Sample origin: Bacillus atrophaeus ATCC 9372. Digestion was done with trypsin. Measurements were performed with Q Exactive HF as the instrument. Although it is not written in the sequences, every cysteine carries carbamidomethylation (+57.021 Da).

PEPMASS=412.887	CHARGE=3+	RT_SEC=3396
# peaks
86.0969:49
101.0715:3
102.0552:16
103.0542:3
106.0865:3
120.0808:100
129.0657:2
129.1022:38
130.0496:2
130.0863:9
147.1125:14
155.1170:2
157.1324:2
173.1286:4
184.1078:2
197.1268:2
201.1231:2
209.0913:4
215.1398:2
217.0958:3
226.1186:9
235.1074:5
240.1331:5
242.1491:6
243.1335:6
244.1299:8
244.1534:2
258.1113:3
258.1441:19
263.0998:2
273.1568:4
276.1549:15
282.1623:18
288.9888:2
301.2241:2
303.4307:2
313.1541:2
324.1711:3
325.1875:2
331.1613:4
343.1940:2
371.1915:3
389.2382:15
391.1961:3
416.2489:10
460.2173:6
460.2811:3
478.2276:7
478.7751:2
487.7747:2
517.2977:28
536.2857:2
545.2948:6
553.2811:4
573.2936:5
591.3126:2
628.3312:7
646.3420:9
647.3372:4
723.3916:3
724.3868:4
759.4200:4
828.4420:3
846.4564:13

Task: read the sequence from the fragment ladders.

For the precursor at m/z 412.887 in charge state 3+, the neutral mass is 1235.639 Da.

From the C-terminus, the y series, with water plus one proton (19.018) as its origin:
y1 147.1125: +128.0947 = K
y2 276.1549: +129.0424 = E
y3 389.2382: +113.0833 = L/I
y4 460.2811: +71.0429 = A
y5 517.2977: +57.0166 = G
y6 646.3420: +129.0443 = E
y7 759.4200: +113.0780 = L/I
y8 846.4564: +87.0364 = S
What remains between the final y ion and the whole peptide (MH+)? 390.19 = an open gap

In the b series, reading runs from the N-terminus and begins at a proton (1.007):
b2 263.0998: +262.0925 = a gap consistent with D + F, or M + M
b3 391.1961: +128.0963 = K
b4 478.2276: +87.0315 = S
b5 591.3126: +113.0850 = L/I

Sequence with mass gaps: [262.0925]KSLEGALEK. L = Leu or Ile.

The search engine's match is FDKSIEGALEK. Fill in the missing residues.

The gap of 262.0925 is FD, calculated 262.095.
The peptide's calculated mass is 1235.640 Da.

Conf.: firm
Assigned peaks: 86.10 L/I immonium | 101.07 internal GA-CO | 102.06 E immonium | 120.08 F immonium | 129.07 internal GA | 129.10 y1-H2O | 130.09 y1-NH3 | 147.11 y1 | 173.13 internal SI-CO | 201.12 internal SI | 215.14 internal IE-CO | 235.11 a2 | 242.15 internal GAL | 243.13 internal IE | 244.13 internal DK | 258.14 y2-H2O | 263.10 b2 | 276.15 y2 | 331.16 internal DKS | 371.19 internal IEGA | 389.24 y3 | 391.20 b3 | 460.22 b4-H2O | 460.28 y4 | 478.23 b4 | 478.78 y9-H2O(2+) | 487.77 y9(2+) | 517.30 y5 | 536.29 y10-H2O(2+) | 545.29 y10(2+) | 591.31 b5 | 628.33 y6-H2O | 646.34 y6 | 759.42 y7 | 828.44 y8-H2O | 846.46 y8